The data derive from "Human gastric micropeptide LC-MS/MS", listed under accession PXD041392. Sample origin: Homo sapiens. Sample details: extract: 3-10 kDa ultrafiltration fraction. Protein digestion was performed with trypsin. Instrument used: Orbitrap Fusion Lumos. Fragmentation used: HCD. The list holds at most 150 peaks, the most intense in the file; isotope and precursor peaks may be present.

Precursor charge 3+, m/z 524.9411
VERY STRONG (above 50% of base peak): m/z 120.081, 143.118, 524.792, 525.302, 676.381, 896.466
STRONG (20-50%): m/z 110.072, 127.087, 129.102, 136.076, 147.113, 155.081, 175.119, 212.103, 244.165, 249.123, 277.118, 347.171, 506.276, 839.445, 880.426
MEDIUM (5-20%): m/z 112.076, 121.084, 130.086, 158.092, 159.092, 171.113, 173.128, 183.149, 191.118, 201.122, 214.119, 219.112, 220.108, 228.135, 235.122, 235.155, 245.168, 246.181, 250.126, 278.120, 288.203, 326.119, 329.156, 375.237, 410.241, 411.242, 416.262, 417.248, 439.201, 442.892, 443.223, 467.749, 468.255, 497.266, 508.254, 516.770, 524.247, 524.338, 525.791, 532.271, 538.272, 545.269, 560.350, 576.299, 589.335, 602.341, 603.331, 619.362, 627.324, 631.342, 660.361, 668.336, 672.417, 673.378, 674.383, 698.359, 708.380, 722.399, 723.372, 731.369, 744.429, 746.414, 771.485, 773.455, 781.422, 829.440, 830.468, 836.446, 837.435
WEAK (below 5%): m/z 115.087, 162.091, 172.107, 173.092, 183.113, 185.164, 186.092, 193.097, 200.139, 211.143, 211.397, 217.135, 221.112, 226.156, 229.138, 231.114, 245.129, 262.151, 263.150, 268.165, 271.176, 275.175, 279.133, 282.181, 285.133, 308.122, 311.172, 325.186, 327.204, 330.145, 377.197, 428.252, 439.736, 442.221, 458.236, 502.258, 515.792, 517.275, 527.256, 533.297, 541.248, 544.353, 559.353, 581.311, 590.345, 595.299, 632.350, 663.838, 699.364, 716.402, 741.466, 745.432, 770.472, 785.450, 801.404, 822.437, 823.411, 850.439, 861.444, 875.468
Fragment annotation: 175.119 is y1, 288.203 is y2, 417.248 is y3, 532.271 is y4, 631.342 is y5, 744.429 is y6, 875.468 is y7, 595.299 is y10++, 228.135 is b2, 627.324 is b5, 698.359 is b6, 158.092 is y1-NH3, 271.176 is y2-NH3, 200.139 is a2, 229.138 is b2 M+1, 632.350 is y5 M+1, 699.364 is b6 M+1, 745.432 is y6 M+1
Possible identities: {"LNRQDAMLVDELR": "high, 90%"}
Mods: none
Chemical formula: C65H113N21O22S
Share of listed intensity explained: 9%
Protein match: Eosinophil peroxidase (EPX, P11678)
Species: Homo sapiens
Neutral mass: 1571.801 Da
Order not shown by the fragments: L1-N2, Q4-D5
Probable co-eluting peptide: GPGYGIMSIR (2+), giving 155.081 is b2, 212.103 is b3, 375.237 is y3, 506.276 is y4, 545.269 is b6, 619.362 is y5, 676.381 is y6, 839.445 is y7, 896.466 is y8